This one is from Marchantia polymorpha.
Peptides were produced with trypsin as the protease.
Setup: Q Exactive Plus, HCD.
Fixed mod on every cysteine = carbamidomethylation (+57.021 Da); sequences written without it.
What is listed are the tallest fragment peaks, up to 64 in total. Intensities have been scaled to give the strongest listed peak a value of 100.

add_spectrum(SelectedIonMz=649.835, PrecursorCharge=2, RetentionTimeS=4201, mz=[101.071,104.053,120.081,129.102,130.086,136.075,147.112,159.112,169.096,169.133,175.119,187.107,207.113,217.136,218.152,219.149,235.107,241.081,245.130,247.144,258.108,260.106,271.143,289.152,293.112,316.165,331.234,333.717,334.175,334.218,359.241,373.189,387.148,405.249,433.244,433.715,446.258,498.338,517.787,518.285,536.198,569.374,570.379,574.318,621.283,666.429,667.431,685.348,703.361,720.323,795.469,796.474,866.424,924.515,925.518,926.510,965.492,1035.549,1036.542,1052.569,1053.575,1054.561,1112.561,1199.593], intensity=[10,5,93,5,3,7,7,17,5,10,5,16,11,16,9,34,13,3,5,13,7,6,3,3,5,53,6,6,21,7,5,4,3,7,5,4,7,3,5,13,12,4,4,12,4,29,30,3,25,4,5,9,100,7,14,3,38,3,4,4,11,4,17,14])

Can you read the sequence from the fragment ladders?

With m/z 649.835 and charge 2+, the precursor has a neutral mass of 1297.655 Da.

Beginning at water plus a proton (19.018), read the y ions from the C-terminus:
y1 147.112: +128.094 = K
y2 218.152: +71.040 = A
y3 331.234: +113.082 = L/I
y4 446.258: +115.024 = D
y5 574.318: +128.060 = Q
y6 703.361: +129.043 = E
y7 866.424: +163.063 = Y
y8 965.492: +99.068 = V
y9 1112.561: +147.069 = F
y10 1199.593: +87.032 = S
Remaining mass between the last y ion and MH+: 99.07 = V

For the b series, read from the N-terminus and start from a proton (1.007):
b2 187.107: +186.100 = a gap that fits S + V (order open)
b3 334.175: +147.068 = F
b4 433.244: +99.069 = V

The match is the peptide VSFVYEQDIAK. Its calculated mass is 1297.655 Da. The mass differences alone cannot distinguish L from I.

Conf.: very strong, 99%
Assigned peaks:
ion	m/z
imm(Q)	101.071
imm(F)	120.081
y1-H2O	129.102
y1-NH3	130.086
imm(Y)	136.075
y1	147.112
a2	159.112
b2-H2O	169.096
b2	187.107
internal-SF-CO	207.113
y2	218.152
internal-FV-CO	219.149
internal-SF	235.107
internal-FV	247.144
internal-EQ	258.108
internal-YE	293.112
b3-H2O	316.165
y3	331.234
b3	334.175
a4	405.249
b4	433.244
y7^2	433.715
y4	446.258
internal-YEQD	536.198
y5	574.318
y6-H2O	685.348
y6	703.361
y7	866.424
y8	965.492
y9	1112.561
y10	1199.593
Probable second peptide in the scan: IMQEEPPLALR/2 at m/z 648.85, with y1 175.119, b2 245.130, y3 359.241, b3 373.189, y5 569.374, y6 666.429, y7 795.469, y8 924.515, y9 1052.569